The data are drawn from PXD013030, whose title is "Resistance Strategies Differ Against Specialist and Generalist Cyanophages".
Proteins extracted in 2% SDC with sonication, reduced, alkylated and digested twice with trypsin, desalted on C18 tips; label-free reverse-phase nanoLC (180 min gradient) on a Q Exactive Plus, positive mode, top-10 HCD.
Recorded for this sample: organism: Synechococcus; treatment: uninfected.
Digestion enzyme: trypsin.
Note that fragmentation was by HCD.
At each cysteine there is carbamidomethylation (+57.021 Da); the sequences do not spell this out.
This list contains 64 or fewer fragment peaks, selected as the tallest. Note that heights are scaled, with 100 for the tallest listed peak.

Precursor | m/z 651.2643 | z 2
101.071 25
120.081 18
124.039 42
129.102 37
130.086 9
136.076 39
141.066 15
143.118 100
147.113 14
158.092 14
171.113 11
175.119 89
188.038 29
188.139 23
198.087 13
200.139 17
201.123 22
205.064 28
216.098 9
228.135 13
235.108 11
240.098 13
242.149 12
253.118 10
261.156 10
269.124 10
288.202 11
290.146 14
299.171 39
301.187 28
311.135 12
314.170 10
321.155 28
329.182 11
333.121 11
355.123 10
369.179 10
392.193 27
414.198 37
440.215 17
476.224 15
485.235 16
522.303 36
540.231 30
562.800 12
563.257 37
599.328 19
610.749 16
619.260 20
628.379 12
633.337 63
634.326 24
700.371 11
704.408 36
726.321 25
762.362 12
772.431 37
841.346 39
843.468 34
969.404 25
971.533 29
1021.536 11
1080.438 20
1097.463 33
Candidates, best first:
1. GM(ox)QQDYSWDR: 99%
Mods: oxidation on M2
Molecular formula: C54H76N16O20S
Theoretical neutral mass: 1300.5143 Da
Explained intensity: 32%
Cleavages seen: 8 of 9
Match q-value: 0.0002
Observed mass: 1300.514 Da
Residues the ladder does not order: G1-M2
Peak identities: 175.119 = y1, 290.146 = y2, 476.224 = y3, 563.257 = y4, 726.321 = y5, 841.346 = y6, 969.404 = y7, 1097.463 = y8, 205.064 = b2, 333.121 = b3, 158.092 = y1-NH3, 1080.438 = y8-NH3, 540.231 = y8-H2O^2, 141.066 = b2-CH4SO, 269.124 = b3-CH4SO, 619.260 = parent-CH4SO^2, 101.071 = imm(Q), 136.076 = imm(Y)